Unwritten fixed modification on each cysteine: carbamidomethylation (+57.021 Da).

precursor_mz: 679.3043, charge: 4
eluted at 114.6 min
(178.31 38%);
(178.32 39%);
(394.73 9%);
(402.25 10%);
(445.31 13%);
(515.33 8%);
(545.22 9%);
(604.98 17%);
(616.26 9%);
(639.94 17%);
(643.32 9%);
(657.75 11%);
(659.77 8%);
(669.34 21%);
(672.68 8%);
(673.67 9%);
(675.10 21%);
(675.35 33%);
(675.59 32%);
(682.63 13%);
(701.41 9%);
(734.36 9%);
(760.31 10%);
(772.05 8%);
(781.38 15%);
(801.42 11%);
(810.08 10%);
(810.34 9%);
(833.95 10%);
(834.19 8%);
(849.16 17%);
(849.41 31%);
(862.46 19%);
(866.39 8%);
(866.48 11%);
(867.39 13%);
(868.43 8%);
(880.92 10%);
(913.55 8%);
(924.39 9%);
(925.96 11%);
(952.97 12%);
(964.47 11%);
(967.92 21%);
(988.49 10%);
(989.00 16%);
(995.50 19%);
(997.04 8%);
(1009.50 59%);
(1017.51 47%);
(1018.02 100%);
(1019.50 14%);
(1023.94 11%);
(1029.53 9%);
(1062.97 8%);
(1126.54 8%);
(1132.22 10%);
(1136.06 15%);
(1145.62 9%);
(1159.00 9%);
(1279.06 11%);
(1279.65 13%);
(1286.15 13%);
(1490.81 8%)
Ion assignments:
669.34 → y5
868.43 → y7
781.38 → z6
1159.00 → z20++
616.26 → b16+++
639.94 → b17+++
682.63 → b18+++
866.39 → c8
659.77 → c11++
810.34 → c14++
967.92 → c17++
1279.06 → c22++
760.31 → b7-H2O
Suggested sequence: FHPHGDSACYEAMVLMAQPFSYR
Certainty: 90%
Calculated mass: 2713.1876 Da; Mass error: +0.2 ppm; Bond coverage: 8 of 22; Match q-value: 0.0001; Measured neutral mass: 2713.188 Da; Order taken from the database: F1-P3, H4-A8, C9-E11, A12-V14, L15-M16, P19-Y22

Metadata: Sample conditions: organism: Homo sapiens; method: Orbitrap Fusion Lumos, trypsin digest, EThcD. Digestion: trypsin. Spectra were acquired by EThcD fragmentation.